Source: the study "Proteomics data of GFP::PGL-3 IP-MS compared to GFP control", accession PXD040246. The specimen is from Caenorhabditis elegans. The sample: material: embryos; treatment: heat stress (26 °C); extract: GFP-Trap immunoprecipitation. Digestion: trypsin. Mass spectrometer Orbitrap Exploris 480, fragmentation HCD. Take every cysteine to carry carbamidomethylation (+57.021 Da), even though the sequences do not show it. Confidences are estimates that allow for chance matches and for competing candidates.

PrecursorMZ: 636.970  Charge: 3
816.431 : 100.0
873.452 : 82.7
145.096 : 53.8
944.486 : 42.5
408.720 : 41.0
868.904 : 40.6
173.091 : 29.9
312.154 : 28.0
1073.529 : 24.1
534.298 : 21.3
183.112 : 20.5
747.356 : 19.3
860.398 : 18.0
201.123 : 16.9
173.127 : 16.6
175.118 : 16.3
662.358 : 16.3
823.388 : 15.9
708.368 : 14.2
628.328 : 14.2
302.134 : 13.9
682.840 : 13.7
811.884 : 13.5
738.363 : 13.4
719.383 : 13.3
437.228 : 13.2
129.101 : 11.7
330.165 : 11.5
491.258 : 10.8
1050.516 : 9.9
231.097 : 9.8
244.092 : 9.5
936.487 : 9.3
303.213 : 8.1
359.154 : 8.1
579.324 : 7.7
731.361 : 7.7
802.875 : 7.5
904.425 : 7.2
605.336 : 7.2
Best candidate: TANEEADKNLDEFEKR
Confidence: 99%
Alternatives: -
Modified residues: none; Monoisotopic mass: 1907.8861 Da; Explained intensity: 34%; Cleavages seen: 11 of 15; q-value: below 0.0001; Source protein: Structural maintenance of chromosomes protein 4 (smc-4, Q20060); Position in protein: 461-476; Protein's organism: Caenorhabditis elegans; Order not fixed by the main ion series: A6-K8, N9-L10, F13-E14
Peak identities:
816.431 : 100.0 [unknown]
873.452 : 82.7 [unknown]
145.096 : 53.8 [a2]
944.486 : 42.5 [unknown]
408.720 : 41.0 [unknown]
868.904 : 40.6 [y14++]
173.091 : 29.9 [b2]
312.154 : 28.0 [unknown]
1073.529 : 24.1 [unknown]
534.298 : 21.3 [unknown]
183.112 : 20.5 [unknown]
747.356 : 19.3 [y12++]
860.398 : 18.0 [y14-NH3++]
201.123 : 16.9 [unknown]
173.127 : 16.6 [unknown]
175.118 : 16.3 [y1]
662.358 : 16.3 [unknown]
823.388 : 15.9 [y6]
708.368 : 14.2 [y5]
628.328 : 14.2 [unknown]
302.134 : 13.9 [unknown]
682.840 : 13.7 [y11++]
811.884 : 13.5 [y13++]
738.363 : 13.4 [y12-H2O++]
719.383 : 13.3 [unknown]
437.228 : 13.2 [unknown]
129.101 : 11.7 [unknown]
330.165 : 11.5 [unknown]
491.258 : 10.8 [unknown]
1050.516 : 9.9 [y8]
231.097 : 9.8 [unknown]
244.092 : 9.5 [unknown]
936.487 : 9.3 [unknown]
303.213 : 8.1 [y2]
359.154 : 8.1 [unknown]
579.324 : 7.7 [y4]
731.361 : 7.7 [unknown]
802.875 : 7.5 [y13-H2O++]
904.425 : 7.2 [y15++]
605.336 : 7.2 [unknown]